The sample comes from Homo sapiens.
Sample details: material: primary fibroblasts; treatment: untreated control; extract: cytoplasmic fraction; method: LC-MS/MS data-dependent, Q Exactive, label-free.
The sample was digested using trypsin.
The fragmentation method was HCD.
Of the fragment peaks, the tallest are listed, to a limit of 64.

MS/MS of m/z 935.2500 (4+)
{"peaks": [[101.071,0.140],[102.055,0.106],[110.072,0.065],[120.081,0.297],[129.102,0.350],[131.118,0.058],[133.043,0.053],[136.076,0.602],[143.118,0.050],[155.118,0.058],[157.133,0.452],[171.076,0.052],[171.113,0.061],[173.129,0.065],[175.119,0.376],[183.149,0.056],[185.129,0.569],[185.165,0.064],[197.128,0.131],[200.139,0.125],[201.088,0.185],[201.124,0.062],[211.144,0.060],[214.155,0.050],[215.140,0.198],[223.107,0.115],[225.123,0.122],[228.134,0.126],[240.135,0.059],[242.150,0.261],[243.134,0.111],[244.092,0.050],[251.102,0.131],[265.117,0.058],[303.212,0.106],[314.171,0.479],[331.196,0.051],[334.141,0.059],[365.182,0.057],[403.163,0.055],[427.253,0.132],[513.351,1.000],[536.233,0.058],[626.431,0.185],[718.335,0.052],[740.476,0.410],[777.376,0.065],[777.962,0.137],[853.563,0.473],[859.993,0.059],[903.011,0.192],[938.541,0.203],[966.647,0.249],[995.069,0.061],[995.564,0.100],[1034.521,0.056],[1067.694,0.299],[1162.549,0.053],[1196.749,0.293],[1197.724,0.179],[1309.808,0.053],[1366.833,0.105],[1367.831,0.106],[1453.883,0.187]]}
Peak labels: 175.12 y1; 303.21 y2; 513.35 y4; 626.43 y5; 740.48 y6; 853.56 y7; 966.65 y8; 1067.69 y9; 1196.75 y10; 1309.81 y11; 1366.83 y12; 1453.88 y13; 777.96 y14^2; 903.01 y16^2; 938.54 y17^2; 995.07 y18^2; 185.13 b2; 314.17 b3; 427.25 b4; 200.14 y3-NH3^2; 157.13 a2; 143.12 int GL-CO; 171.11 int GL; 173.13 int SI-CO; 183.15 int IP-CO; 197.13 int TL-H2O; 201.09 int AE; 201.12 int SI; 211.14 int IP; 214.16 int LQ-CO; 215.14 int TL; 223.11 int SY-CO; 225.12 int EL-H2O; 228.13 int LN; 242.15 int LQ; 243.13 int EL; 251.10 int SY; 265.12 int YT; 403.16 int ELC[Carbamidomethyl]; 536.23 int KDYE; 101.07 immonium Q; 102.06 immonium E; 133.04 immonium C(cam); 136.08 immonium Y; 995.56 y18^2 iso1; 1367.83 y12 iso1
Top hit: IAELC[Carbamidomethyl]ANSIKDYELQLASYTSGLETLLNIPIKR isolated at M+1 [low, 60%]; IAELC[Carbamidomethyl]AN[Deamidated]SIKDYELQLASYTSGLETLLNIPIKR [very low, 20%]; IAELC[Carbamidomethyl]ANSIKDYELQ[Deamidated]LASYTSGLETLLNIPIKR [very low, 10%]
Source protein: Desmoplakin (DSP, P15924) | Residues: 950-982 | Neutral mass: 3736.971 Da (M+1 peak)